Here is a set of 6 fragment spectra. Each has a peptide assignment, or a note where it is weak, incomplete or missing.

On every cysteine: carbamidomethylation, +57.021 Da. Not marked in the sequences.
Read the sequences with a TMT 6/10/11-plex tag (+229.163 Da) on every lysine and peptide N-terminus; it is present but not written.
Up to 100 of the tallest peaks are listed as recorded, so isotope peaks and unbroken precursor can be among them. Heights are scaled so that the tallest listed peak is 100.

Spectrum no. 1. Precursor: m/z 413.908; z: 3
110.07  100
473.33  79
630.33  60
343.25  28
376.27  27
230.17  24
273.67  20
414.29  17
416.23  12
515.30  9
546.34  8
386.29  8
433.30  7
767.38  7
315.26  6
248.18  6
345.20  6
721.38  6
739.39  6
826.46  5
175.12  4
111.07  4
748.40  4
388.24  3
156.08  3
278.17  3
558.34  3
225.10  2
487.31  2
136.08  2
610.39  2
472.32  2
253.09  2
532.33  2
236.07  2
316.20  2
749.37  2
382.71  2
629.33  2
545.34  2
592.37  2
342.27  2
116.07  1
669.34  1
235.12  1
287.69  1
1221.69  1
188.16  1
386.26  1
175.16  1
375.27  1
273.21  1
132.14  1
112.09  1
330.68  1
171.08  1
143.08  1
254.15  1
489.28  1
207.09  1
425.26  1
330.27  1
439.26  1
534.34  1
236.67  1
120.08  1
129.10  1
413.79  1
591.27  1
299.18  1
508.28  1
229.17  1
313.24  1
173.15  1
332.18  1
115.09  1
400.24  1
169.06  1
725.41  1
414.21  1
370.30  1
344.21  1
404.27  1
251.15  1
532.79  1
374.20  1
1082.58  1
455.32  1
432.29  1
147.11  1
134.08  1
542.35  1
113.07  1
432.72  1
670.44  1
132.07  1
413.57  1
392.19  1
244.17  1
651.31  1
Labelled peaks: 110.07 (Imm-H), 473.33 (y_2), 630.33 (b_4), 376.27 (y_1), 230.17 (cleaved tag), 416.23 (b_2), 515.30 (b_3), 767.38 (b_5), 345.20 (b_1), 739.39 (a_5), 111.07 (Imm-H 13C), 388.24 (a_2), 225.10 (int DH-CO), 487.31 (a_3), 610.39 (y_3), 253.09 (int DH), 749.37 (b_5-H2O), 592.37 (y_3-H2O), 235.12 (int HP), 439.26 (y_6-H2O²⁺), 299.18 (y_6³⁺), 725.41 (y_4), 455.32 (y_2-H2O), 432.72 (b_6²⁺)
Candidate sequences:
- DAVDHPK, 95%

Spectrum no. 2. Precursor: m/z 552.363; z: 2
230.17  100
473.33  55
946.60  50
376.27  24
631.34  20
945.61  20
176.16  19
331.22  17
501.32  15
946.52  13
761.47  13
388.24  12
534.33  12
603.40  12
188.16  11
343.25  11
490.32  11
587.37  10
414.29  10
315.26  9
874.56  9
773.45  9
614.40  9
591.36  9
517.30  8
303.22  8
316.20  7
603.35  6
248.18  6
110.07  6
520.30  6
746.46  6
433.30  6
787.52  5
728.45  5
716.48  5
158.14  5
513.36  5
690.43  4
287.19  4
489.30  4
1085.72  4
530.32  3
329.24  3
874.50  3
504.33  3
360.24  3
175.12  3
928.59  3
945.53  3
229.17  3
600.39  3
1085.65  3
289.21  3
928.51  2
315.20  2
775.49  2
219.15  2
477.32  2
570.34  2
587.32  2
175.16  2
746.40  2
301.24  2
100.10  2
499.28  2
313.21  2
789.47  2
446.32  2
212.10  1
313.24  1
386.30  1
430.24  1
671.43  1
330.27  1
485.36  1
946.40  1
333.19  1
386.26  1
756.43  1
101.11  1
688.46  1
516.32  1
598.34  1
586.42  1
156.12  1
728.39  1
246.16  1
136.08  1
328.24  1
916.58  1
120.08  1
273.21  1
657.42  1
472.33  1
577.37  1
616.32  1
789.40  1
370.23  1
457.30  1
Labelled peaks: nothing assigned
Candidate sequences: not identified

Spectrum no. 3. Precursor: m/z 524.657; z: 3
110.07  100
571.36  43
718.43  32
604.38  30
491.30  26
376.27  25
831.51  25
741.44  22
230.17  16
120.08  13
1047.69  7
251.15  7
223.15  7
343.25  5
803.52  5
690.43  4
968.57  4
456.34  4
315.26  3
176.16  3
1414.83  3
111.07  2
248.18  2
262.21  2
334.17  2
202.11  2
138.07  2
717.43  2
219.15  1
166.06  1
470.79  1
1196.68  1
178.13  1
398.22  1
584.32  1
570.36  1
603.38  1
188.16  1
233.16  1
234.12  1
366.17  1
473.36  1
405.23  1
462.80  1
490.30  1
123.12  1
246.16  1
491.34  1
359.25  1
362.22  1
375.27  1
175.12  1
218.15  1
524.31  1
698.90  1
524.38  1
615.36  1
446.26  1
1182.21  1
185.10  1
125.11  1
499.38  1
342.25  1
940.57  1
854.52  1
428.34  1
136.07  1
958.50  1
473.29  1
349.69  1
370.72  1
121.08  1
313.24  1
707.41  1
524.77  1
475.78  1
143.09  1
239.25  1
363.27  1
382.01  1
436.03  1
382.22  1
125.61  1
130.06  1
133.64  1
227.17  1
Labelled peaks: 110.07 (Imm-H), 571.36 (b_3), 718.43 (b_4), 604.38 (y_3), 491.30 (y_2), 376.27 (y_1), 831.51 (b_5), 741.44 (y_4), 230.17 (cleaved tag), 120.08 (Imm-F), 251.15 (int LH), 223.15 (int LH-CO), 343.25 (b_1), 803.52 (a_5), 690.43 (a_4), 968.57 (b_6), 456.34 (b_2), 315.26 (a_1), 111.07 (Imm-H 13C), 1196.68 (b_8), 398.22 (int FLH), 366.17 (int HLD), 359.25 (y_1-NH3), 362.22 (y_4-H2O²⁺), 615.36 (y_8²⁺), 940.57 (a_6), 854.52 (y_5), 428.34 (a_2), 473.29 (y_2-H2O), 121.08 (Imm-F 13C), 475.78 (b_6-H2O²⁺)
Candidate sequences:
- LLDFLHLDK, 99%

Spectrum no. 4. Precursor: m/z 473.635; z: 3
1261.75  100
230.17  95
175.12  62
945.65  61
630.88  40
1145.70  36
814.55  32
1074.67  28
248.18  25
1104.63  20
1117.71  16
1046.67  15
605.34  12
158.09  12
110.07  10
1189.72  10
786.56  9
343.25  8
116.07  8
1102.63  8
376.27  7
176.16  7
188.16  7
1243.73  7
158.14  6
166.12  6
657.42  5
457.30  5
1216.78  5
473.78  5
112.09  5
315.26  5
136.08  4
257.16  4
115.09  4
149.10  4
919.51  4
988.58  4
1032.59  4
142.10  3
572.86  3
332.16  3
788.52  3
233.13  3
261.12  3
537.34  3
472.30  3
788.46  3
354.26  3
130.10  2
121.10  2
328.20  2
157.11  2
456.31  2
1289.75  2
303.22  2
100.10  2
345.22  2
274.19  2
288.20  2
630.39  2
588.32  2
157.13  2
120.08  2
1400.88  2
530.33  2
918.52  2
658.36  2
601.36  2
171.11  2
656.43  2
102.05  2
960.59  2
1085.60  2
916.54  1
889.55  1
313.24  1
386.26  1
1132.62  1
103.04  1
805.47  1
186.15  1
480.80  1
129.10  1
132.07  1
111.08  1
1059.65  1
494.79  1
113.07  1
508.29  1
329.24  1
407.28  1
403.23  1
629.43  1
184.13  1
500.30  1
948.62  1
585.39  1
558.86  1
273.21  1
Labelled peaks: 230.17 (cleaved tag), 175.12 (y_1), 1145.70 (b_6), 814.55 (b_3), 1074.67 (b_5), 1117.71 (a_6), 1046.67 (a_5), 605.34 (y_5), 158.09 (y_1-NH3), 786.56 (a_3), 343.25 (b_1), 457.30 (b_2), 112.09 (Imm-R-NH3), 315.26 (a_1), 136.08 (Imm-Y), 257.16 (y_2-NH3), 332.16 (int PYA), 328.20 (y_3-NH3), 157.11 (y_1-H2O), 456.31 (b_4²⁺), 345.22 (y_3), 274.19 (y_2), 588.32 (y_5-NH3), 508.29 (y_4)
Candidate sequences:
- LNKPYAVR, 98%

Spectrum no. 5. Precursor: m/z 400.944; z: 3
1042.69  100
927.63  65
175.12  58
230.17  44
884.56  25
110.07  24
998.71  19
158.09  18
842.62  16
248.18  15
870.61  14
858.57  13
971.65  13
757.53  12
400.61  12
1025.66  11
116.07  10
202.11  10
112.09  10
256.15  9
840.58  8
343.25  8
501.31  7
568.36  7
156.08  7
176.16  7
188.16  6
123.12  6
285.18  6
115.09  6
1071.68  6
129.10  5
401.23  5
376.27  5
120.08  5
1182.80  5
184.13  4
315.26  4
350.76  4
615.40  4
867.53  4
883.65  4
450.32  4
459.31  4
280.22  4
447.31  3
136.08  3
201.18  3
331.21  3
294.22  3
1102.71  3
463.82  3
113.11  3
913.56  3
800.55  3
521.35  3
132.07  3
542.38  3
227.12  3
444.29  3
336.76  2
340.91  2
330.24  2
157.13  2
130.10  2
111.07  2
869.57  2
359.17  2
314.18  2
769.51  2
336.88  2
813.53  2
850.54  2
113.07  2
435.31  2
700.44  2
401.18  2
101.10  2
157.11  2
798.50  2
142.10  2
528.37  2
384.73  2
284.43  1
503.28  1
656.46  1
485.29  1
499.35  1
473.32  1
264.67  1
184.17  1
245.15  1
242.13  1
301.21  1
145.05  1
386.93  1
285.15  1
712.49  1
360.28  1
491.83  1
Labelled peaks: 927.63 (b_5), 175.12 (y_1), 230.17 (cleaved tag), 158.09 (y_1-NH3), 842.62 (a_4), 870.61 (b_4), 858.57 (y_6), 757.53 (b_3), 112.09 (Imm-R-NH3), 343.25 (b_1), 501.31 (y_5), 315.26 (a_1), 350.76 (b_2²⁺), 331.21 (y_3), 444.29 (y_4), 314.18 (y_3-NH3), 157.11 (y_1-H2O), 528.37 (int KGL)
Candidate sequences:
- LKGLGVR, 90%

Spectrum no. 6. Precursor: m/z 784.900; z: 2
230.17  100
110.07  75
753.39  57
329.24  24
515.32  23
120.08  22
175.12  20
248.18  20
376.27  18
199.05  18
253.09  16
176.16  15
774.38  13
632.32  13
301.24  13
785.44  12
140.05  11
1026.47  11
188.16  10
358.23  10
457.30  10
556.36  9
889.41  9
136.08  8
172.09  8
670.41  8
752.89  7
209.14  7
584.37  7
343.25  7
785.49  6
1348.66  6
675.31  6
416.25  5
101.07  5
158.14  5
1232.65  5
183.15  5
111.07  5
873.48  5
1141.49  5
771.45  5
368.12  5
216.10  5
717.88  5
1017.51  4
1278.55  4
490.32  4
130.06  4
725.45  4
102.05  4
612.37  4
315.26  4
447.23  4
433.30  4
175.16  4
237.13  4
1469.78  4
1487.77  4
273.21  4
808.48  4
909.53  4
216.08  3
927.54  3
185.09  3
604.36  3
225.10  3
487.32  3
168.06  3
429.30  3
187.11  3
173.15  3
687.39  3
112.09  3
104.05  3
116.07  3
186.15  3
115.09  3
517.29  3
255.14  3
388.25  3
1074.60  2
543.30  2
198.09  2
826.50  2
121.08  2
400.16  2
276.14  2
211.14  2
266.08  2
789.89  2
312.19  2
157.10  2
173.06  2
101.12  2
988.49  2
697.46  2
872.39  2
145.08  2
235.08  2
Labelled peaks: nothing assigned
Candidate sequences: none found

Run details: Source species: Nematostella vectensis. Digestion was done with trypsin. The mass spectrometer used for acquisition was Q Exactive.